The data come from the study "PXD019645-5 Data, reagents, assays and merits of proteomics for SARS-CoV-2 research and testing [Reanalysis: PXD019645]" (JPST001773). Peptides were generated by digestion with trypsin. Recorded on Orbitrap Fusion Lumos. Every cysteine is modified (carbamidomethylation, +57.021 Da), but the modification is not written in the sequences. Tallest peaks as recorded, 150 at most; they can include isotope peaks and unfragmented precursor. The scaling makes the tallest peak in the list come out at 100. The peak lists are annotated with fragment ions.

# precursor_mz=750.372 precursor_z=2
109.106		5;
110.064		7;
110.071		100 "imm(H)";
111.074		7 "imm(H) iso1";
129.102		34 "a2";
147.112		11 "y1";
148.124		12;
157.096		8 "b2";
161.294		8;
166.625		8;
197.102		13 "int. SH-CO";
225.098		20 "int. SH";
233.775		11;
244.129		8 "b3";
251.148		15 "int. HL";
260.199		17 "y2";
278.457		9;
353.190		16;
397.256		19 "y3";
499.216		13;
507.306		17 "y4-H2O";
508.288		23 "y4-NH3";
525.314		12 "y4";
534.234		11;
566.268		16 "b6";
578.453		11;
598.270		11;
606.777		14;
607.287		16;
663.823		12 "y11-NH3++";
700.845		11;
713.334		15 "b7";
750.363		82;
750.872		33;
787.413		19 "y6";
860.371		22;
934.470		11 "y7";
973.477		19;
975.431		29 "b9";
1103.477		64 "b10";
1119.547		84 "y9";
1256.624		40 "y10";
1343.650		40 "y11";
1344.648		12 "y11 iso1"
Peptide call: GVSHGQFFDQHLK
Reliability: 99%
Close rivals: none found
Mods: none | Theoretical neutral mass: 1498.7317 Da | Explained intensity: 67% | Measured neutral mass: 1498.729 Da